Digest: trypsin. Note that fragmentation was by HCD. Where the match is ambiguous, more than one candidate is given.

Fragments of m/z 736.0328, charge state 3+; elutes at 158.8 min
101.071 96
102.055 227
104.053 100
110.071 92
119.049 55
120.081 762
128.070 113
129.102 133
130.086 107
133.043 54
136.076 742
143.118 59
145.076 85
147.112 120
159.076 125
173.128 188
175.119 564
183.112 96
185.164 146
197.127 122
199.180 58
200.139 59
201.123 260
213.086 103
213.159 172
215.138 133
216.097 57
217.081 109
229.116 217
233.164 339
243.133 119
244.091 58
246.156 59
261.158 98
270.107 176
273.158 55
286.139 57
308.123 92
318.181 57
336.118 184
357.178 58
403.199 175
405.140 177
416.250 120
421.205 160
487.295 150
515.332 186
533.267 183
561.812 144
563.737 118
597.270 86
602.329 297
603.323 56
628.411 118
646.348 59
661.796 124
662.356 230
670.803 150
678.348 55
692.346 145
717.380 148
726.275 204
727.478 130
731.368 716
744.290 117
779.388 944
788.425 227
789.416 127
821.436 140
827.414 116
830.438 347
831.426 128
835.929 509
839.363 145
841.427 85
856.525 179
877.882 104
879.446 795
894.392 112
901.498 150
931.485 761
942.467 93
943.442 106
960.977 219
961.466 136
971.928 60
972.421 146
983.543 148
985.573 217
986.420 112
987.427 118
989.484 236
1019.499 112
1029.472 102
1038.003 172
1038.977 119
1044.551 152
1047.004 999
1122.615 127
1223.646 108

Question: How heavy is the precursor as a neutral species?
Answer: 2205.077 Da = 3 × (m/z − 1.00728).

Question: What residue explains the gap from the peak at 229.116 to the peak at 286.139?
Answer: The spacing of 57.023 matches glycine (G), whose residue mass is 57.021.

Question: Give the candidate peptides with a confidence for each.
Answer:
#1 IN(+0.98)GYSISSC(+57.02)THEEVINLIR	99%

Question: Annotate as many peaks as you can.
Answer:
y1	175.119
y4	515.332
y5	628.411
y6	727.478
y7	856.525
y8	985.573
y9	1122.615
y9++	561.812
y11++	692.346
y13++	779.388
y14++	835.929
y15++	879.446
y16++	960.977
y17++	989.484
y18++	1047.004
b2	229.116
b3	286.139
y14-NH3++	827.414
y18-H2O++	1038.003
b16-H2O++	894.392
a2	201.123
GYS internal	308.123
N(+0.98)GY internal	336.118
GYSI internal	421.205
immonium E	102.055
immonium H	110.071
immonium C(cam)	133.043
immonium Y	136.076

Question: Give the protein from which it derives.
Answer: Harmonin (USH1C, Q9Y6N9), residues 137 to 155.

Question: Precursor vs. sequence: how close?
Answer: +1.4 ppm, based on a calculated m/z of 736.0318.